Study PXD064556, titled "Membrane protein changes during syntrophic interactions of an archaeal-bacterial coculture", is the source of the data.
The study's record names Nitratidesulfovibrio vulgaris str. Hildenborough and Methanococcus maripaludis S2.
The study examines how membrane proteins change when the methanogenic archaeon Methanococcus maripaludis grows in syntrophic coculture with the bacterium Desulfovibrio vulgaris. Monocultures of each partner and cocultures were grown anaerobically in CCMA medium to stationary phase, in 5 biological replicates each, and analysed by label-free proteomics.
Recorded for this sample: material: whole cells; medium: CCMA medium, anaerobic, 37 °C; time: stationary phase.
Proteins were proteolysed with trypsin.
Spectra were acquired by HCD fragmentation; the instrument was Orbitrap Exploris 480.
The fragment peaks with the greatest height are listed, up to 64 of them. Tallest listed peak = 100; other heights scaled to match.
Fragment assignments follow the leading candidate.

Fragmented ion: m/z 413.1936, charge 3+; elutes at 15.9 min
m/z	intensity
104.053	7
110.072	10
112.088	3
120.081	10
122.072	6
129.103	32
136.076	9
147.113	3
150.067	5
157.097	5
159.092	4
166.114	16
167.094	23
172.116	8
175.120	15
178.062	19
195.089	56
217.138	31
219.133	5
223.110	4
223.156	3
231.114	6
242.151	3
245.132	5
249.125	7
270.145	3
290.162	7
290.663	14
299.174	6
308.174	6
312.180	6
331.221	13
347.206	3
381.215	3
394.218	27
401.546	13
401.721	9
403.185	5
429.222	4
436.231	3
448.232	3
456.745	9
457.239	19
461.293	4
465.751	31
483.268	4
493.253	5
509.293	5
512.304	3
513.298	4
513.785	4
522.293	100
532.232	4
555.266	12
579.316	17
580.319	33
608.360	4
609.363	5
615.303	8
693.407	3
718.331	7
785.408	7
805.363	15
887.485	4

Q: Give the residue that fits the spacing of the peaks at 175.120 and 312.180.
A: The peaks are 137.060 apart, matching histidine (H) with residue mass 137.059.

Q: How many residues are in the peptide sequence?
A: Peptide length = 10 residues.

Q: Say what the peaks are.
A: 175.120 (y1 +R) | 312.180 (y2 +H) | 555.266 (y4 +NE) | 718.331 (y5 +Y) | 805.363 (y6 +S) | 403.185 (y6++) | 157.097 (b2 +GV) | 532.232 (b9++) | 129.103 (a2) | 110.072 (imm H) | 112.088 (imm R-NH3) | 120.081 (imm F) | 136.076 (imm Y)

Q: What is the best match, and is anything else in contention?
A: GVEFSYNEHR
Conf.: 0.99

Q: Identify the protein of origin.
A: Radical SAM domain protein (DVU_3004, Q726V2, Nitratidesulfovibrio vulgaris), residues 174 to 183.

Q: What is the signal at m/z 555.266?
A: Peak at m/z 555.266, assigned y4: the last 4 residues (NEHR), charge 1+.

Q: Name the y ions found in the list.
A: y1, y2, y4, y5 and y6.